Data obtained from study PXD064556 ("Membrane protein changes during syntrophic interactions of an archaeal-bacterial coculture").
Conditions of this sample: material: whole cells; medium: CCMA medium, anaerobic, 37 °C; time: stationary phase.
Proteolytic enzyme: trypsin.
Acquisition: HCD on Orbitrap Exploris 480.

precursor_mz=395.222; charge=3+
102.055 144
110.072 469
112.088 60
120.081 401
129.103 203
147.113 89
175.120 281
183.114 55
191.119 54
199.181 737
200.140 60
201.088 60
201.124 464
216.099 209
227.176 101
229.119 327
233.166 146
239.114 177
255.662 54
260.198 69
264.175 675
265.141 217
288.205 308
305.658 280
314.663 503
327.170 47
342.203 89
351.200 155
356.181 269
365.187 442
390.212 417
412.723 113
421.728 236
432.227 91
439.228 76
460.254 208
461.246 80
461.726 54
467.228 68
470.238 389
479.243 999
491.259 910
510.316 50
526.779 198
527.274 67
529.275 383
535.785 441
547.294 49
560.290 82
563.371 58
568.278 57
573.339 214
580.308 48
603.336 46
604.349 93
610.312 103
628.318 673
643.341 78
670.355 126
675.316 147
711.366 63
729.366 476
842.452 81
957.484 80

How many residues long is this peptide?
Number of residues: 11.

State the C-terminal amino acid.
R, arginine.

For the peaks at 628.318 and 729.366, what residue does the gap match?
Observed 101.048, residue mass 101.048, matched to threonine (T).

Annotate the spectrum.
175.120 [y1+ +R]; 390.212 [y4+ +GAS]; 491.259 [y5+ +T]; 628.318 [y6+ +H]; 314.663 [y6++]; 729.366 [y7+ +T]; 365.187 [y7++]; 842.452 [y8+ +L]; 421.728 [y8++]; 957.484 [y9+ +D]; 479.243 [y9++]; 535.785 [y10++ +I]; 227.176 [b2+ +II]; 342.203 [b3+ +D]; 610.312 [y6-H2O+]; 305.658 [y6-H2O++]; 356.181 [y7-H2O++]; 412.723 [y8-H2O++]; 470.238 [y9-H2O++]; 526.779 [y10-H2O++]; 527.274 [y10-NH3++]; 199.181 [a2+]; 201.124 [int(ID-CO)]; 216.099 [int(GAS)]; 229.119 [int(ID)]; 239.114 [int(TH)]; 467.228 [int(DLTH)]; 110.072 [imm. H]; 112.088 [imm. R-NH3]

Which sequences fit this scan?
IIDLTHTGASR
Match probability: 0.99

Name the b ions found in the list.
b2 and b3.